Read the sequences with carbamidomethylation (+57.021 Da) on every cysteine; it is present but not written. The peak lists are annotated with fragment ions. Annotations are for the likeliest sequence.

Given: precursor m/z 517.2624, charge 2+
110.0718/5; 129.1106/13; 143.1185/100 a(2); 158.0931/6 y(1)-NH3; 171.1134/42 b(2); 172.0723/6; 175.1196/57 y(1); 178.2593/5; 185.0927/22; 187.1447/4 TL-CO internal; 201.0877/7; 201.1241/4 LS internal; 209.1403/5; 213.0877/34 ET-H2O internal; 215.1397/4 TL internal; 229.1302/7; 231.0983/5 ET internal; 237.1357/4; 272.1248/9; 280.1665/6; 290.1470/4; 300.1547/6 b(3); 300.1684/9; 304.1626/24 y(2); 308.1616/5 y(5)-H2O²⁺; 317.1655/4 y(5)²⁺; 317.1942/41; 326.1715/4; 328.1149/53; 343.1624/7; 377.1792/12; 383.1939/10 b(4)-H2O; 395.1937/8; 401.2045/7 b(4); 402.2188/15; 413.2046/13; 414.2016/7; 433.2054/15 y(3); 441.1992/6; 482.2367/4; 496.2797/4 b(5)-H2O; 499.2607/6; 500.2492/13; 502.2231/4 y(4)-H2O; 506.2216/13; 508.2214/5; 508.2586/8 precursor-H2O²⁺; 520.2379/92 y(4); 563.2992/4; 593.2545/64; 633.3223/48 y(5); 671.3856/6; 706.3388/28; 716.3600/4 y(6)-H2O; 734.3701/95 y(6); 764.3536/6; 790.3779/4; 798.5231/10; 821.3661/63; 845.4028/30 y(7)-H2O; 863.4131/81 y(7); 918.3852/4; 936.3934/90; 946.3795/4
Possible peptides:
1) GLETLSEER	high
Mods: none
Molecular formula: C42H72N12O18
Monoisotopic mass: 1032.5088 Da
Mass error: +1.4 ppm
Bond coverage: 7 of 8
Species: Rhizobium etli
Order not fixed by the main ion series: G1-L2

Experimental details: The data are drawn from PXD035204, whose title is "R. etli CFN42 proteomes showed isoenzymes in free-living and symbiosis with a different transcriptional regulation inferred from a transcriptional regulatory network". Origin (species): Rhizobium etli CFN 42. Digestion of the proteins employed trypsin. The mass spectrometer used was LTQ, with HCD as the fragmentation method.